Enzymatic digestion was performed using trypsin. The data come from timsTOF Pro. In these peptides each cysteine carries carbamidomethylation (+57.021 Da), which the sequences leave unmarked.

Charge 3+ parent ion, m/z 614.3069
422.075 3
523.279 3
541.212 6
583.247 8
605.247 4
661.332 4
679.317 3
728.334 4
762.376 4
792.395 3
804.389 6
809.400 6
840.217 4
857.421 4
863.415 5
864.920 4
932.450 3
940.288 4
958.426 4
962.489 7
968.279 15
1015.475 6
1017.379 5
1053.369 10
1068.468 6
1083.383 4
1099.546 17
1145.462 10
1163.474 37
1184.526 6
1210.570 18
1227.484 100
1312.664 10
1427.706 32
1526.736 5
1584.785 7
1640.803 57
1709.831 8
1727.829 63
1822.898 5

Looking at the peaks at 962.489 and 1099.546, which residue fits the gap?
It works out to 137.057, which fits histidine (H) (residue mass 137.059).

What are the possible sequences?
LSGGVDGGVHVTDVTNASR (confidence 0.90)

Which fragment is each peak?
762.376 [y7+]; 792.395 [y16++]; 863.415 [y8+]; 962.489 [y9+]; 1099.546 [y10+]; 1312.664 [y13+]; 1427.706 [y14+]; 1526.736 [y15+]; 1640.803 [y17+]; 1709.831 [y18-H2O+]; 1727.829 [y18+]

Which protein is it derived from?
glycerol kinase (AM587_10012998, A0A0W8D2E6), residues 222 to 240 (other genes whose proteins hold it: 3).